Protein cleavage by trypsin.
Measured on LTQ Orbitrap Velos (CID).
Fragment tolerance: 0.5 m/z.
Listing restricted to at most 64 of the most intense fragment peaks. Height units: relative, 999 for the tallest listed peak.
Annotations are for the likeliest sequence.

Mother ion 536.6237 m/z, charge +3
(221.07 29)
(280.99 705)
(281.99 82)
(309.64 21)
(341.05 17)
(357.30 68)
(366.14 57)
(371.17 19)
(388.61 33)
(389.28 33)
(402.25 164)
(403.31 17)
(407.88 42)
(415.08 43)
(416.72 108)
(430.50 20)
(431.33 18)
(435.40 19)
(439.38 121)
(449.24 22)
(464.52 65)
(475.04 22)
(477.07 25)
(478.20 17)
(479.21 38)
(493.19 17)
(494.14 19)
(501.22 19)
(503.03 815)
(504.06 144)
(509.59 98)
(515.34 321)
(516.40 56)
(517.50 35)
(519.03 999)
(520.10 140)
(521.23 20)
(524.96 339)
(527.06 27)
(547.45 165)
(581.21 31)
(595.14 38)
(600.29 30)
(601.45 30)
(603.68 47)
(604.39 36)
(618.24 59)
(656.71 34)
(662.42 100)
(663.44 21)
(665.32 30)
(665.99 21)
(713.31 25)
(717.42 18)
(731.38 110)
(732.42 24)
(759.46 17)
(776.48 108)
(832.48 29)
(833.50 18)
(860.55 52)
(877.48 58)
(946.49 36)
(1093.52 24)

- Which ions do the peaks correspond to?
  402.25 [y(3)] | 515.34 [y(4)] | 662.42 [y(5)] | 776.48 [y(6)] | 877.48 [y(7)] | 439.38 [y(7)^2] | 389.28 [b(3)] | 618.24 [b(5)] | 731.38 [b(6)] | 832.48 [b(7)] | 416.72 [b(7)^2] | 946.49 [b(8)] | 1093.52 [b(9)] | 547.45 [b(9)^2] | 600.29 [b(5)-18] | 357.30 [b(6)-18^2] | 403.31 [y(3) 13C] | 516.40 [y(4) 13C] | 663.44 [y(5) 13C] | 732.42 [b(6) 13C] | 833.50 [b(7) 13C]

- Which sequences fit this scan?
  M[Oxidation]LQQTLTNFINLR
Estimated probability: 0.99
Next best: none

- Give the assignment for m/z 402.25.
  m/z 402.25 is assigned as y(3), that is, the last 3 residues (NLR), charge 1+.

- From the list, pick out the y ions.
  y3, y4, y5, y6 and y7.

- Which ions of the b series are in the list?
  b3, b5, b6, b7, b8 and b9.